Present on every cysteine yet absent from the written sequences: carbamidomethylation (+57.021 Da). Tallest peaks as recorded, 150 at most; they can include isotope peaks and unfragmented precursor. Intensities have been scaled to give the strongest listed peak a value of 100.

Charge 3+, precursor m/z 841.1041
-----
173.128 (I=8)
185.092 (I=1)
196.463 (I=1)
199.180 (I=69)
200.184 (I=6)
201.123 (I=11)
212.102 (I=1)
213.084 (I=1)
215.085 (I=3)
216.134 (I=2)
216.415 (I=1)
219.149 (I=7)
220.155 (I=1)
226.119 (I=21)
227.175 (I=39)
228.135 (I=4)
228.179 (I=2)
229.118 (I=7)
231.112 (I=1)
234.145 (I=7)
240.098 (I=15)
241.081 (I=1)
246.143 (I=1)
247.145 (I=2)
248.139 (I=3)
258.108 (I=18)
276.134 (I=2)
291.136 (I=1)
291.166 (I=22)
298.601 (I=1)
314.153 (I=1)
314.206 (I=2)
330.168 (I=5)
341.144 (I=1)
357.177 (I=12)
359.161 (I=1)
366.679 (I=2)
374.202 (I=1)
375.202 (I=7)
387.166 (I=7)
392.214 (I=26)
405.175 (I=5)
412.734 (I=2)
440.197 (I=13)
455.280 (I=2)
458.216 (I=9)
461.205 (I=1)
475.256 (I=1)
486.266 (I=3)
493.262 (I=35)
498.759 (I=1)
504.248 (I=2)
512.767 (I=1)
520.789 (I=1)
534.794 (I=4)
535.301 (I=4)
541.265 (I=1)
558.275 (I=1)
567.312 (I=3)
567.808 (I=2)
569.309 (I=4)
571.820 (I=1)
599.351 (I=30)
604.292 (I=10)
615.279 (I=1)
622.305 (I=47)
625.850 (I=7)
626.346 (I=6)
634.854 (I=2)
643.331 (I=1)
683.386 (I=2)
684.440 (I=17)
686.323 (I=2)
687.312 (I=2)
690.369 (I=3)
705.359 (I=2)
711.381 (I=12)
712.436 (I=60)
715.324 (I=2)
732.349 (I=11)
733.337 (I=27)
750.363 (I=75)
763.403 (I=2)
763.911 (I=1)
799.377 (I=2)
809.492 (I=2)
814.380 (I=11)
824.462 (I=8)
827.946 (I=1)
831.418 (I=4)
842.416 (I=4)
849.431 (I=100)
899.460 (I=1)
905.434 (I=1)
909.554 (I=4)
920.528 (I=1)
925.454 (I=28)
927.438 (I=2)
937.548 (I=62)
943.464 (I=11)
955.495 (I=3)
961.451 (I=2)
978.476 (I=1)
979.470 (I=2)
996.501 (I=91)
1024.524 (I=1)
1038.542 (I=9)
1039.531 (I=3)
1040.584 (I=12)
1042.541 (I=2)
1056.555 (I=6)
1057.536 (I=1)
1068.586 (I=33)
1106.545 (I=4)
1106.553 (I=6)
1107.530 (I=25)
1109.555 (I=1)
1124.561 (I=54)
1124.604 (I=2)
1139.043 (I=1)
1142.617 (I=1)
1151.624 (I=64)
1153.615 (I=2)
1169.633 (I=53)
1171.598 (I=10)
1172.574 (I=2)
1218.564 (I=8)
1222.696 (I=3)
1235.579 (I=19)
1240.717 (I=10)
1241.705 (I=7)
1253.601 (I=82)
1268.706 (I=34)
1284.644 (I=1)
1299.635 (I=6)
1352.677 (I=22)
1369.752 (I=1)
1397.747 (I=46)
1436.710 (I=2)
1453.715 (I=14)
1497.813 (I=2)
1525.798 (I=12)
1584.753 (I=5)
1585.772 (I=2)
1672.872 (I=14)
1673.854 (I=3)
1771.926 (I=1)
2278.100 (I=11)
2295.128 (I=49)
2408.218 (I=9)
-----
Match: ILSERIPQMTVEQFVQETTGSK
Est. probability: 99%
Modifications: none
Formula: C109H181N29O37S
Precursor mass error: +0.4 ppm
Share of listed intensity explained: 85%
Bonds covered: 19 of 21
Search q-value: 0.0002
Organism: Nitrososphaera viennensis
Order not shown by the fragments: E4-R5, S21-K22
What each peak is: 173.128 internal LS-CO; 199.180 a2; 200.184 a2 M+1; 201.123 internal LS; 216.134 y2-H2O; 219.149 internal FV-CO; 220.155 internal FV-CO M+1; 226.119 internal PQ; 227.175 b2; 228.135 internal VQ; 228.179 b2 M+1; 229.118 internal VE; 234.145 y2; 240.098 internal EQ-H2O; 247.145 internal FV; 248.139 internal QF-CO; 258.108 internal EQ; 276.134 internal QF; 291.166 y3; 314.206 b3; 330.168 internal LSE; 357.177 internal VEQ; 366.679 y7-H2O 2+; 374.202 y4-H2O; 375.202 internal QFV; 387.166 internal EQF-H2O; 392.214 y4; 405.175 internal EQF; 461.205 internal MTVE; 475.256 y5-H2O; 486.266 internal LSER; 493.262 y5; 498.759 y9 2+; 504.248 internal VEQF; 534.794 b9 2+; 599.351 b5; 604.292 y6-H2O; 622.305 y6; 625.850 b11-H2O 2+; 626.346 b11-H2O 2+ M+1; 634.854 b11 2+; 684.440 a6; 690.369 b12-H2O 2+; 712.436 b6; 732.349 y7-H2O; 733.337 y7-NH3; 750.363 y7; 763.403 b13 2+; 763.911 b13 2+ M+1; 809.492 b7; 831.418 y8-H2O; 849.431 y8; 905.434 y16 2+; 909.554 a8; 920.528 b8-NH3; 937.548 b8; 979.470 y9-NH3; 996.501 y9; 1068.586 b9; 1106.545 y10-H2O; 1107.530 y10-NH3; 1124.561 y10; 1151.624 b10-H2O; 1169.633 b10; 1235.579 y11-H2O; 1253.601 y11; 1268.706 b11; 1352.677 y12; 1369.752 a12; 1397.747 b12; 1453.715 y13; 1497.813 a13; 1525.798 b13; 1584.753 y14; 1672.872 b14; 1771.926 b15; 2278.100 y20-NH3; 2295.128 y20; 2408.218 y21

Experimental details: Sample organism: Nitrososphaera viennensis EN76. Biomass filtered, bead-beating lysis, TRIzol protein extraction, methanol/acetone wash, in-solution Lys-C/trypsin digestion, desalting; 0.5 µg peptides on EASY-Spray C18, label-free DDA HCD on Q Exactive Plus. Sample details: strain: EN76; material: cells; treatment: copper limitation (TETA chelator); time: 13 days; extract: TRIzol protein extract. The proteins were cleaved with trypsin. MS used: Q Exactive Plus. These are deconvoluted peaks, so an ion of higher charge, the precursor included, can appear at its 1+ m/z.